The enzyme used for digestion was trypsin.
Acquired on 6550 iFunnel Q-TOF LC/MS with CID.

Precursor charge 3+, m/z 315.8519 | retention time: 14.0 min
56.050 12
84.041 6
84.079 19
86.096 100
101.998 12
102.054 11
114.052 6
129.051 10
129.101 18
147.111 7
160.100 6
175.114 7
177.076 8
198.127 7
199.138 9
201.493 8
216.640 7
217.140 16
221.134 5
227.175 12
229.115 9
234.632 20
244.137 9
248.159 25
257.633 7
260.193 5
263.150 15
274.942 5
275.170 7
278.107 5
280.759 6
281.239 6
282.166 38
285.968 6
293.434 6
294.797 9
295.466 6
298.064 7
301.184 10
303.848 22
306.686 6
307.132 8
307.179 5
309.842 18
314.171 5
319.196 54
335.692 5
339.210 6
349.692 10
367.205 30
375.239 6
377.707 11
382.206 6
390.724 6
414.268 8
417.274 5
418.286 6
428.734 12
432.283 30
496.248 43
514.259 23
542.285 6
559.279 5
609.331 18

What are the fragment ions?
147.111  y1 +K
248.159  y2 +T
319.196  y3 +A
160.100  y3^2
432.283  y4 +L
216.640  y4^2
514.259  b4
257.633  b4^2
314.171  b5^2 +L
349.692  b6^2 +A
129.101  y1-18
301.184  y3-18
414.268  y4-18
367.205  b3-18
496.248  b4-18
609.331  b5-18
102.054  a1
309.842  prec-18^3
229.115  VE internal
84.079  imm. K-17
86.096  imm. L/I

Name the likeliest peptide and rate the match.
{"ERVELATK": "90%"}

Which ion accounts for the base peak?
The ion imm. L/I gives the peak at m/z 86.096; it corresponds to the immonium ion of leucine or isoleucine.

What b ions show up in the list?
b4, b5 and b6.